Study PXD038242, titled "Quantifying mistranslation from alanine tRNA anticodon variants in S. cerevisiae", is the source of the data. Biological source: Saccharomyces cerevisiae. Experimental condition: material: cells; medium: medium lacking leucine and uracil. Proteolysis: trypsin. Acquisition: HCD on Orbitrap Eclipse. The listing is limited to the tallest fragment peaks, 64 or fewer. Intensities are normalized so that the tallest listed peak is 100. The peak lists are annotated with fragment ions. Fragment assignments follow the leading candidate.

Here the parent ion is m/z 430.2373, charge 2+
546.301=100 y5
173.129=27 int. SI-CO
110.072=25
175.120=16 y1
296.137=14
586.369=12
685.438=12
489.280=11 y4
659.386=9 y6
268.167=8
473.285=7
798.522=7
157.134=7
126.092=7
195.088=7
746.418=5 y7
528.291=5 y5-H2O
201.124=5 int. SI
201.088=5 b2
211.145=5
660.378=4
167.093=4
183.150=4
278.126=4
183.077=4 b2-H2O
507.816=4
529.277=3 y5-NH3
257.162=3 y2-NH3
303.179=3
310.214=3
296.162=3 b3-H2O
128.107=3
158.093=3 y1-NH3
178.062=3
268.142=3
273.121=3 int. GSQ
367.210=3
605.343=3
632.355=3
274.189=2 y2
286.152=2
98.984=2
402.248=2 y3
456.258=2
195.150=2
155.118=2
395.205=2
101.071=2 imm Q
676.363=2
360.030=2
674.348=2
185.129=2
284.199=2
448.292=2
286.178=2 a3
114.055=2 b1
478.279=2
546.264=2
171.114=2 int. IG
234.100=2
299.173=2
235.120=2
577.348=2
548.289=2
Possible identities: {"[+42.0106]-ASIGSQVR": "99%"}
Mods: acetylation on the N-terminus; Molecular formula: C35H62N12O13; Monoisotopic mass: 858.4559 Da; Mass error: +4.8 ppm; Matched intensity: 53%; Cleavages seen: 7 of 7; From protein: Protein GCN20 (GCN20, P43535); Measured neutral mass: 858.460 Da